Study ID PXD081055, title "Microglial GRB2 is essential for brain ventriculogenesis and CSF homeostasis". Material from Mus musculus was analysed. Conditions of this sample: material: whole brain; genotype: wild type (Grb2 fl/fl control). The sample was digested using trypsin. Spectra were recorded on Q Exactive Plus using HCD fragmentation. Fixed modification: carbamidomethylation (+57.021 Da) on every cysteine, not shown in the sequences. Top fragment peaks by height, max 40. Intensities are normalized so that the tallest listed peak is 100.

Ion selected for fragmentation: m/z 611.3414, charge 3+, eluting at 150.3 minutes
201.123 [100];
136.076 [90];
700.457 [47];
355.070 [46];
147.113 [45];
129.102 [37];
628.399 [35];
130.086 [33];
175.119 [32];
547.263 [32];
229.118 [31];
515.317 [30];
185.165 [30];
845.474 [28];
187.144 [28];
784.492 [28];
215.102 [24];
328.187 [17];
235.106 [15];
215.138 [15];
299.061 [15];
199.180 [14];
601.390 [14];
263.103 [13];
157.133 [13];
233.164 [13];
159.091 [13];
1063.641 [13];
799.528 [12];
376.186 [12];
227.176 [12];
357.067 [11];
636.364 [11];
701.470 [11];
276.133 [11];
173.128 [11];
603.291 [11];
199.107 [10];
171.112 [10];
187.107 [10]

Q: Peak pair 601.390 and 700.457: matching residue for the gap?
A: The gap equals 99.067 and corresponds to valine (V), which has a residue mass of 99.068.

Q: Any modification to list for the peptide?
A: No, nothing to report.

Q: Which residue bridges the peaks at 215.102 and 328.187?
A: The residue mass of leucine or isoleucine (L/I) is 113.084, which matches the gap of 113.085.

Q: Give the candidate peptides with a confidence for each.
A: VDLTNPEYTVVVEIIK
P(correct): 0.99

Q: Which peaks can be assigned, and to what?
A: 129.102 y1-H2O+, 130.086 y1-NH3+, 136.076 imm Y, 147.113 y1+, 187.107 a2+, 187.144 y3++, 215.102 b2+, 328.187 b3+, 601.390 y5+, 636.364 y11-H2O++, 700.457 y6+, 799.528 y7+, 1063.641 y9+

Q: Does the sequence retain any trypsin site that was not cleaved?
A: No site was missed.

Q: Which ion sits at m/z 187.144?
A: The identity of the m/z 187.144 peak is y3++: the last 3 residues (IIK), charge 2+.